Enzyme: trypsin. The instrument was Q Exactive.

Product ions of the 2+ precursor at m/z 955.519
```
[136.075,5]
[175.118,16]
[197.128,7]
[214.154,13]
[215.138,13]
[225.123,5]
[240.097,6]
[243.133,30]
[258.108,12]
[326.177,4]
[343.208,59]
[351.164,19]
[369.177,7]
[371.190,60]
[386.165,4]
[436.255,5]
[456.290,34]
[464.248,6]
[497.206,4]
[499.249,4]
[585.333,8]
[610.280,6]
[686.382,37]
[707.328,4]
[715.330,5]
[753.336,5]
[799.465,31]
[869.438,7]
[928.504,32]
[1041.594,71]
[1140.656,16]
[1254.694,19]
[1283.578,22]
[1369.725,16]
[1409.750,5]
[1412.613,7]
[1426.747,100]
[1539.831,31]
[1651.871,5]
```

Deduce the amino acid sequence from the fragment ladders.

Precursor neutral mass is 1909.023 Da (m/z 955.519, charge state 2+).

From a start of water plus a proton (19.018), the y ions read from the C-terminal end:
y1 175.118: +156.100 = R
y3 343.208: +168.090 = a gap that could be A + P
y4 456.290: +113.082 = L/I
y5 585.333: +129.043 = E
y6 686.382: +101.049 = T
y7 799.465: +113.083 = L/I
y8 928.504: +129.039 = E
y9 1041.594: +113.090 = L/I
y10 1140.656: +99.062 = V
y11 1254.694: +114.038 = N
y12 1369.725: +115.031 = D
y13 1426.747: +57.022 = G
y14 1539.831: +113.084 = L/I
Remaining mass between the last y ion and MH+: 370.20 = a stretch of undetermined residues

In the b series, reading runs from the N-terminus and begins at a proton (1.007):
b2 243.133: +242.126 = a gap that could be E + L/I, or K + N
b3 371.190: +128.057 = Q
b ion 869.438: +498.248 = a stretch of undetermined residues

So far the sequence reads {242.126}QLGDNVLELTEL{168.090}R, with masses in place of the unread parts. Each L may be isoleucine.

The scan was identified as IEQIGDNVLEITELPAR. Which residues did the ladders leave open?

IE weighs 242.127, for the gap of 242.126.
PA weighs 168.090, for the gap of 168.090.
Total: 1909.016 Da calculated, 1909.023 Da from the precursor.

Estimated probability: 0.99
Annotation:
- y(13), 1426.747
- y(9), 1041.594
- b(3), 371.190
- y(3), 343.208
- y(6), 686.382
- y(4), 456.290
- y(8), 928.504
- y(7), 799.465
- y(14), 1539.831
- b(2), 243.133
- y(11), 1254.694
- y(10), 1140.656
- y(1), 175.118
- y(12), 1369.725
- a(2), 215.138
- EQ internal, 258.108
- y(5), 585.333
- b(8), 869.438
- EQ-18 internal, 240.097
- b(7)-17, 753.336
- b(2)-18, 225.123
- GDNV internal, 386.165
- y(3)-17, 326.177